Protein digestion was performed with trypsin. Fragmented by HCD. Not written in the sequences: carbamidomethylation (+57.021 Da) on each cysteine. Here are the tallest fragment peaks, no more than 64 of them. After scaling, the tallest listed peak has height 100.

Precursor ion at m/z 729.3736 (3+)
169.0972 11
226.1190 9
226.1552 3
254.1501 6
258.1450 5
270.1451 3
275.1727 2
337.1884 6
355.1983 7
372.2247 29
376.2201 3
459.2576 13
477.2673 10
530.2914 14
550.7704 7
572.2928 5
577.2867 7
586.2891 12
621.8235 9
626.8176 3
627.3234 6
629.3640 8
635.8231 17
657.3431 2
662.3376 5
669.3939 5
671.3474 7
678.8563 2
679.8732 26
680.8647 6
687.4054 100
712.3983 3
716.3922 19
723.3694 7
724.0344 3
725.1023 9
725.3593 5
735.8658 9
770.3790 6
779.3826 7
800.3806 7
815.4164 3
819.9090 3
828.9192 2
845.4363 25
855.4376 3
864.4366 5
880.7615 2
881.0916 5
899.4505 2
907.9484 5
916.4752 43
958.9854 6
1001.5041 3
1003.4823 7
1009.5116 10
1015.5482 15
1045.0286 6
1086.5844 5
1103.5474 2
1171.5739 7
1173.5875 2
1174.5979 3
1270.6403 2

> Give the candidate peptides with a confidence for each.
PATGERKN[Deamidated]GSTAVAESVASPQK 99%

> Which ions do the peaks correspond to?
275.1727 y2, 372.2247 y3, 459.2576 y4, 530.2914 y5, 629.3640 y6, 716.3922 y7, 845.4363 y8, 916.4752 y9, 1015.5482 y10, 1086.5844 y11, 958.9854 y19 2+, 1009.5116 y20 2+, 1045.0286 y21 2+, 169.0972 b2, 270.1451 b3, 855.4376 b8, 550.7704 b11 2+, 1171.5739 b12, 586.2891 b12 2+, 1270.6403 b13, 635.8231 b13 2+, 671.3474 b14 2+, 735.8658 b15 2+, 779.3826 b16 2+, 828.9192 b17 2+, 864.4366 b18 2+, 907.9484 b19 2+, 258.1450 y2-NH3, 355.1983 y3-NH3, 899.4505 y9-NH3, 657.3431 y14-H2O 2+, 577.2867 b12-H2O 2+, 626.8176 b13-H2O 2+, 662.3376 b14-H2O 2+, 770.3790 b16-H2O 2+, 819.9090 b17-H2O 2+, 723.3694 precursor-H2O 3+, 226.1190 internal-PQ

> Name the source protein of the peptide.
TP53-binding protein 1 (TP53BP1, Q12888), residues 1010 to 1031.

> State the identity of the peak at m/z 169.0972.
Ion b2 is the peak at m/z 169.0972: the first 2 residues (PA), charge 1+.

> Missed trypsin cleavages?
The count is 2, after R6 and K7.

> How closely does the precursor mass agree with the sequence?
m/z calculated: 729.3731. Resulting error: +0.7 ppm.